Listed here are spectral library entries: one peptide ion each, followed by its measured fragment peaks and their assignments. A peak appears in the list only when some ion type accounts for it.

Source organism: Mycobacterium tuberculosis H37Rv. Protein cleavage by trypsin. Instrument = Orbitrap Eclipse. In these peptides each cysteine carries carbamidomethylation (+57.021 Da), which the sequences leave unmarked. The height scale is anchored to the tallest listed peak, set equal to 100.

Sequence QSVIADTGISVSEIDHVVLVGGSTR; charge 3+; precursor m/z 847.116
(175.12, 10) y1|(188.10, 10) a2|(198.09, 22) b2-H2O|(216.10, 33) b2|(288.12, 6) ADT internal|(297.16, 50) b3-H2O|(300.16, 9) IAD internal|(315.17, 57) b3
(345.14, 7) ADTG internal|(410.24, 14) b4-H2O|(411.23, 32) b4-NH3|(420.22, 8) y4|(428.25, 12) b4|(477.24, 59) y5|(481.28, 11) b5-H2O|(482.26, 14) b5-NH3
(512.80, 9) y10^2|(576.31, 34) y6|(596.31, 10) b6-H2O|(689.40, 50) y7|(734.89, 23) y14^2|(784.43, 13) y15^2|(788.46, 81) y8|(817.91, 9) b16-H2O^2
(818.41, 12) b16-H2O^2 iso1|(827.94, 58) y16^2|(841.11, 62) parent-H2O^3|(884.48, 13) y17^2|(887.53, 38) y9|(912.99, 46) y18^2|(963.52, 59) y19^2|(1012.03, 11) y20-H2O^2
(1021.03, 66) y20^2|(1024.59, 32) y10|(1047.54, 13) y21-H2O^2|(1056.55, 100) y21^2|(1104.09, 7) y22-H2O^2|(1113.09, 50) y22^2|(1139.61, 35) y11|(1162.63, 15) y23^2
(1252.70, 21) y12|(1381.73, 10) y13|(1382.74, 10) y13 iso1|(1468.77, 27) y14
Match confidence: very strong